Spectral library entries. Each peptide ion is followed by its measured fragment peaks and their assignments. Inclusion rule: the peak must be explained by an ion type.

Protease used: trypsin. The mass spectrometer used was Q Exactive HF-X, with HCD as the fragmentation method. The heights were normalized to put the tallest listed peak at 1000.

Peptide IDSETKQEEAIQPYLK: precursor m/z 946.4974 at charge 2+
129.104 | 217 (y1-H2O)
130.088 | 87 (y1-NH3)
147.115 | 220 (y1)
260.200 | 209 (y2)
374.212 | 113 (internal-PYL)
520.320 | 1000 (y4)
528.236 | 100 (b5-H2O)
631.354 | 202 (y5-NH3)
648.380 | 159 (y5)
673.879 | 74 (y11++)
674.347 | 94 (b6)
724.402 | 131 (y12++)
802.404 | 119 (b7)
832.441 | 334 (y14++)
931.444 | 80 (b8)
937.493 | 147 (prec-H2O++)
937.990 | 197 (prec-NH3++)
961.549 | 125 (y8)
1060.495 | 74 (b9)
1090.590 | 170 (y9)
1131.531 | 101 (b10)
1201.622 | 75 (y10-NH3)
1218.652 | 251 (y10)
1244.615 | 153 (b11)
1346.749 | 89 (y11)
1372.675 | 241 (b12)
Est. probability: 99%

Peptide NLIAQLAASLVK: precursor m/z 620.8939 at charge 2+
129.105 | 49 (y1-H2O)
147.116 | 90 (y1)
200.142 | 1000 (a2)
211.110 | 67 (b2-NH3)
228.138 | 760 (b2)
313.190 | 52 (internal-IAQ)
324.197 | 58 (b3-NH3)
341.222 | 400 (b3)
412.264 | 65 (b4)
446.304 | 91 (y4)
517.338 | 104 (y5)
588.376 | 148 (y6)
701.462 | 180 (y7)
829.522 | 169 (y8)
900.562 | 638 (y9)
1013.654 | 377 (y10)
Est. probability: 99%

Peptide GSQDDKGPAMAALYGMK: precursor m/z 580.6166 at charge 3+
101.073 | 566 (imm. Q)
104.055 | 669 (imm. M)
115.088 | 96 (internal-AA-CO)
117.068 | 382 (a2)
127.052 | 158 (b2-H2O)
129.104 | 994 (y1-H2O)
130.088 | 161 (y1-NH3)
136.078 | 632 (imm. Y)
143.084 | 79 (internal-AA)
145.063 | 413 (b2)
147.115 | 398 (y1)
198.090 | 81 (internal-SQ-H2O)
216.101 | 102 (internal-SQ)
226.122 | 188 (internal-GPA)
244.096 | 83 (internal-QD)
244.134 | 132 (internal-DK)
255.112 | 100 (b3-H2O)
278.157 | 161 (y2)
334.180 | 99 (internal-LYG)
335.179 | 567 (y3)
354.218 | 83 (internal-KGPA)
416.182 | 83 (internal-DDKG)
419.694 | 75 (b9-H2O++)
498.245 | 785 (y4)
611.330 | 545 (y5)
619.336 | 135 (y12++)
676.847 | 132 (y13++)
682.369 | 864 (y6)
734.362 | 238 (y14++)
753.407 | 1000 (y7)
789.385 | 102 (y15-H2O++)
789.881 | 367 (y15-NH3++)
798.390 | 94 (y15++)
838.378 | 78 (b9-H2O)
856.391 | 414 (b9)
884.450 | 369 (y8)
955.487 | 170 (y9)
1052.540 | 207 (y10)
1109.564 | 319 (y11)
Est. probability: 99%